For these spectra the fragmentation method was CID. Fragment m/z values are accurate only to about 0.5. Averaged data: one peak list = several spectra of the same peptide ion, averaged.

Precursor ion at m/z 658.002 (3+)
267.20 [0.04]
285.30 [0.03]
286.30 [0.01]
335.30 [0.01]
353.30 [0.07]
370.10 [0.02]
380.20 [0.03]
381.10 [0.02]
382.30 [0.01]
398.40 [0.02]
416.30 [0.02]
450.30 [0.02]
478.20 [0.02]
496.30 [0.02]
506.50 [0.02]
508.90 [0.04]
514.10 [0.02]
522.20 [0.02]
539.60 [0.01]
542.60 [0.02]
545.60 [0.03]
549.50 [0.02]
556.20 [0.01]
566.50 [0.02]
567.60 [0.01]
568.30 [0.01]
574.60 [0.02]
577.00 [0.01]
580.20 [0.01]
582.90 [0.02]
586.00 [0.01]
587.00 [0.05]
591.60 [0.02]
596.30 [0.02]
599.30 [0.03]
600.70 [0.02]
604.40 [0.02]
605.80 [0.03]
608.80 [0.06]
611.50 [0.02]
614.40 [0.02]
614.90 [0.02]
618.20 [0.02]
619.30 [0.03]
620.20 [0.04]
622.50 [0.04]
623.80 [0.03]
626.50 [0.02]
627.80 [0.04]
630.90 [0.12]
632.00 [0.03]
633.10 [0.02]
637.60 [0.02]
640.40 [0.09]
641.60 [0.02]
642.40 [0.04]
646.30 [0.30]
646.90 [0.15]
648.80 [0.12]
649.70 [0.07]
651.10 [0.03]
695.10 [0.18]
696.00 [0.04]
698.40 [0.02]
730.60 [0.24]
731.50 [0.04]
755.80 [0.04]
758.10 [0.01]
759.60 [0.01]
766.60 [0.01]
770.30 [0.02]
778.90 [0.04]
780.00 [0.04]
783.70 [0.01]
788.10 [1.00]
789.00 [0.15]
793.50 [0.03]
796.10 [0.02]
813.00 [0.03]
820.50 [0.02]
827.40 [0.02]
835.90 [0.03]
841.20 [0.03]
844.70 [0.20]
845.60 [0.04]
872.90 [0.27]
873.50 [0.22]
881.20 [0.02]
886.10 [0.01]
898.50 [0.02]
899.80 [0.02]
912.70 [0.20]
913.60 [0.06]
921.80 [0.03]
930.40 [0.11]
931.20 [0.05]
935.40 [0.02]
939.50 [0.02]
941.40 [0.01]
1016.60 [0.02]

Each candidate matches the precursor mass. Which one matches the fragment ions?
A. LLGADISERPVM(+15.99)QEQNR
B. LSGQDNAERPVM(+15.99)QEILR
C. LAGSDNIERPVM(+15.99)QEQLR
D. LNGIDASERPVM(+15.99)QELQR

D, peptide LNGIDASERPVM(+15.99)QELQR. Matched b and y fragment ions: 10 for A, 5 for B, 11 for C and 19 for D.

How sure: confident
Peak labels: 380.20 = b4-18, 508.90 = y8^2+, 587.00 = y9^2+, 695.10 = y11^2+, 730.60 = y12^2+, 788.10 = y13^2+, 844.70 = y14^2+, 872.90 = y15^2+, 930.40 = y16^2+